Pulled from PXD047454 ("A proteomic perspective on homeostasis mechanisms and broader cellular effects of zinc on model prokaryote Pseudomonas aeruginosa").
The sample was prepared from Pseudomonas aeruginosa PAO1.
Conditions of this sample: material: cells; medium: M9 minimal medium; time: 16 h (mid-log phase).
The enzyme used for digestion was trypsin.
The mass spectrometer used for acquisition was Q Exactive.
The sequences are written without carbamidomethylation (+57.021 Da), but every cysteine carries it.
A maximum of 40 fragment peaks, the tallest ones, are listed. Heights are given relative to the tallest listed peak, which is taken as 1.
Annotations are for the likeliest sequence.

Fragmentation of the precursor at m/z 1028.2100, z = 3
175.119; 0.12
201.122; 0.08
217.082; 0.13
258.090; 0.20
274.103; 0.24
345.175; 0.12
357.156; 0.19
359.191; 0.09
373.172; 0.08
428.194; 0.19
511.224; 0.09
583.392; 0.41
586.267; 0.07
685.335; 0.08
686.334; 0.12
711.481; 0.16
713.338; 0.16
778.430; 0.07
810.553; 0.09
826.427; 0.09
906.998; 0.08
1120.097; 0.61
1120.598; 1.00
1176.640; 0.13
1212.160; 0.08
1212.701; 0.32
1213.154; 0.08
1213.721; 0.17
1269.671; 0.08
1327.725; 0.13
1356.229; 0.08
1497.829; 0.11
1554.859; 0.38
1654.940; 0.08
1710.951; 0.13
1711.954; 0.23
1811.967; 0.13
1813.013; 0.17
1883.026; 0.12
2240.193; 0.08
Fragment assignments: {"175.119": "y1", "201.122": "internal SL", "217.082": "b2", "258.090": "internal PC", "274.103": "b3", "345.175": "a4", "357.156": "internal PCV", "359.191": "internal SSLA", "373.172": "b4", "428.194": "internal PCVA", "583.392": "y5", "586.267": "internal PCVATG", "711.481": "y6", "713.338": "b8-H2O", "810.553": "y7", "826.427": "b9-H2O", "1120.097": "y21 2+", "1120.598": "y21 2+ isotope", "1176.640": "y22 2+", "1212.160": "y23 2+", "1212.701": "y10", "1327.725": "y11", "1497.829": "y13", "1554.859": "y14", "1710.951": "y16", "1711.954": "y16 isotope", "1883.026": "y18"}
Likeliest peptide: SEGVSSLALPCVATGVGGLDWSEVKPLVVR
P(correct): 0.99
Mods: only the fixed ones
Precursor error: -2.8 ppm
Share of listed intensity explained: 81%
Protein's organism: Pseudomonas aeruginosa